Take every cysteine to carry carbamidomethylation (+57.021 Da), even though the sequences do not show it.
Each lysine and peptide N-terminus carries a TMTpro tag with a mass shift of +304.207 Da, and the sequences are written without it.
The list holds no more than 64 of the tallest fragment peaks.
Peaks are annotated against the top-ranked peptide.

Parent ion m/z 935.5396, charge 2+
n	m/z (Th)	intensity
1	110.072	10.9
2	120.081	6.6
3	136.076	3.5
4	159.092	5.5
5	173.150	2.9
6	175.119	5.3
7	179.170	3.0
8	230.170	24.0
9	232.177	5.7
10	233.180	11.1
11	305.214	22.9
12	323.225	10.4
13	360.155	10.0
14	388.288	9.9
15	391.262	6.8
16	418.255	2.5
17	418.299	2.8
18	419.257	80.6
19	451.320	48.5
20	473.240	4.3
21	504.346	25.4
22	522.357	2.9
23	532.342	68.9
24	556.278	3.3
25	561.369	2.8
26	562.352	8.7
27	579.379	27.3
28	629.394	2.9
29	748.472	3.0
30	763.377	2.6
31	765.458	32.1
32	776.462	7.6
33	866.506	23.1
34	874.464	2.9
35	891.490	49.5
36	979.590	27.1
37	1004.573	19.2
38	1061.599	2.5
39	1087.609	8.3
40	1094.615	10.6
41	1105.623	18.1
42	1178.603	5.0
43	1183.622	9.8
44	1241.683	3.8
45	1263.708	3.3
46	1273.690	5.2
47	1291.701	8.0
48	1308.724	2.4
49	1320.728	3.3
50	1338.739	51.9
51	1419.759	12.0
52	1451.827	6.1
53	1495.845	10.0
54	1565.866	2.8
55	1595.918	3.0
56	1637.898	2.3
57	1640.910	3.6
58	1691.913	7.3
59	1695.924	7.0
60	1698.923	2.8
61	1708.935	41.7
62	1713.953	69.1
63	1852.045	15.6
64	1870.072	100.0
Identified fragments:
p 1870.072
b_1 419.257
b_2 532.342
y_8 1338.739
b_5 891.490
y_1 451.320
y_3 765.458
y_2 579.379
y_5 979.590
a_2 504.346
y_4 866.506
whole tag 305.214
b_6 1004.573
b_7 1105.623
b_9 1419.759
y_6 1094.615
int(PFD) 360.155
y_2-NH3 562.352
b_7-H2O 1087.609
b_8 1291.701
b_4 776.462
a_1 391.262
imm F 120.081
y_9 1451.827
imm W 159.092
b_8-H2O 1273.690
int(LPFD) 473.240
y_7 1241.683
a_8 1263.708
y_8-H2O 1320.728
a_4 748.472
b_5-NH3 874.464
b_3 629.394
y_2-H2O 561.369
Top candidate: NLPFDLTWQK (prob. 0.99)
Mods: only the fixed ones | Precursor mass error: +0.0 ppm | Share of listed intensity explained: 71% | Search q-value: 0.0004 | From protein: Myelin expression factor 2 isoform X1 (MYEF2, A0A9F5J785) | Species: Python bivittatus | Order not shown by the fragments: none

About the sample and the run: Sample organism: Python bivittatus. Experimental condition: material: heart ventricle tissue; mixed: pooled feeding timepoints (TMT multiplex). Digestion was done with trypsin. MS/MS acquired on Q Exactive HF-X. The software merged each recognised isotope cluster into one peak at charge 1.